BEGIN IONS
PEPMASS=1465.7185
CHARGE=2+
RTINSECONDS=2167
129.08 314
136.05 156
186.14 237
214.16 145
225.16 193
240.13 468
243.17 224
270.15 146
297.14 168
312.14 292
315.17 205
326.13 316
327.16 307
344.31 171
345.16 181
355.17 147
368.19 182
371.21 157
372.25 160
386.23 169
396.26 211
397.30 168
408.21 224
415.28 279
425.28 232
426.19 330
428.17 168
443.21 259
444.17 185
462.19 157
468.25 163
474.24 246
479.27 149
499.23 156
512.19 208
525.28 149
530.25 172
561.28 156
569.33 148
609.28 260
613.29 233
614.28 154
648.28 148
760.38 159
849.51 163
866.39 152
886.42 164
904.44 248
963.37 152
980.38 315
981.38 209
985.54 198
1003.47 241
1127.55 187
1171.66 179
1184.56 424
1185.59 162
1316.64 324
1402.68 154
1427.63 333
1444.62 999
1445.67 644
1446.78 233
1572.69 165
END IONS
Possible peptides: {"GKGTVSTESGVLNQQPYGFNTRFEGEK": 0.99}
PTMs: none | Calculated mass: 2929.4206 Da | Error: +0.6 ppm | Intensity explained: 59% | Bonds covered: 16 of 26 | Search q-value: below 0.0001 | Measured neutral mass: 2929.422 Da | Order not shown by the fragments: G1-K2, T7-E8, S9-G10, L12-Q14, P16-Y17, T21-R22, E24-K27
Ion assignments:
m/z 129.08: y1-H2O
m/z 136.05: imm. Y
m/z 186.14: b2
m/z 225.16: b3-H2O
m/z 243.17: b3
m/z 315.17: y3-H2O
m/z 326.13: b4-H2O
m/z 344.31: b4
m/z 415.28: a5
m/z 425.28: b5-H2O
m/z 426.19: b5-NH3
m/z 443.21: b5
m/z 462.19: y4
m/z 512.19: b6-H2O
m/z 530.25: b6
m/z 609.28: y5
m/z 613.29: b7-H2O
m/z 760.38: b8
m/z 866.39: y7
m/z 886.42: b10-H2O
m/z 904.44: b10
m/z 963.37: y8-NH3
m/z 980.38: y8
m/z 981.38: y8 M+1
m/z 985.54: b11-H2O
m/z 1003.47: b11
m/z 1127.55: y9
m/z 1184.56: y10
m/z 1185.59: y10 M+1
m/z 1427.63: y12-NH3
m/z 1444.62: y12
m/z 1445.67: y12 M+1
m/z 1572.69: y13

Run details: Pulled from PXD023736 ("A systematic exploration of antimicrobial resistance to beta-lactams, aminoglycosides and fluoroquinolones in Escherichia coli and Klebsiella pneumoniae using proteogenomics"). Sample: Escherichia coli. Conditions of this sample: material: cell pellet; medium: Mueller-Hinton II broth; time: overnight culture. Proteolysis: trypsin. Fragmentation was carried out by HCD, with Orbitrap Fusion Lumos as the instrument. Expect fragment mass errors of up to 0.5 m/z.